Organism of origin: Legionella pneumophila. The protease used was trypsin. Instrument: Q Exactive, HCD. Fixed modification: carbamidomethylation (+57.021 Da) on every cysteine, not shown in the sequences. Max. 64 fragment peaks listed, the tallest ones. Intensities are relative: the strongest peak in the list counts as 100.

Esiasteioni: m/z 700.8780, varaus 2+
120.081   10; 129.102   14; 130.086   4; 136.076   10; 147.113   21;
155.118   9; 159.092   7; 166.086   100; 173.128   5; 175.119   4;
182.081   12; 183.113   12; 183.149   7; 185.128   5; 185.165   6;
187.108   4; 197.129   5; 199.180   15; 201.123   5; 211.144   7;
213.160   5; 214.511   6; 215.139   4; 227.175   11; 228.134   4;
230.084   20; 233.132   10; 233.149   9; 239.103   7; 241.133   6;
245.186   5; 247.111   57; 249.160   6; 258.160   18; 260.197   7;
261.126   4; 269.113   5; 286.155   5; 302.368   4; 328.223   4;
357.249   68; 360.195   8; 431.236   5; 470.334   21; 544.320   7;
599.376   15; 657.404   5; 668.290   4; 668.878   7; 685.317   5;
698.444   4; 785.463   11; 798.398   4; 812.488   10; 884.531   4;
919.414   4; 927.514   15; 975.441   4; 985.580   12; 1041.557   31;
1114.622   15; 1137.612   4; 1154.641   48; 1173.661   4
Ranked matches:
#1 VM[Oxidation]LNDNVELPLK - confident, 99%
Mass error: +2.4 ppm | Residues whose order the peaks leave open: V1-M2
Annotation: 357.249 -> y3 | 247.111 -> b2 | 1154.641 -> y10 | 1041.557 -> y9 | 470.334 -> y4 | 147.113 -> y1 | 927.514 -> y8 | 599.376 -> y5 | 129.102 -> y1-H2O | 183.113 -> b2-CH4SO | 812.488 -> y7 | 233.132 -> internal M[Oxidation]L-CO | 360.195 -> b3 | 211.144 -> internal LP | 668.878 -> prec-CH4SO(2+) | 183.149 -> internal LP-CO | 260.197 -> y2 | 1137.612 -> y10-NH3 | 261.126 -> internal M[Oxidation]L | 130.086 -> y1-NH3 | 228.134 -> internal LN | 698.444 -> y6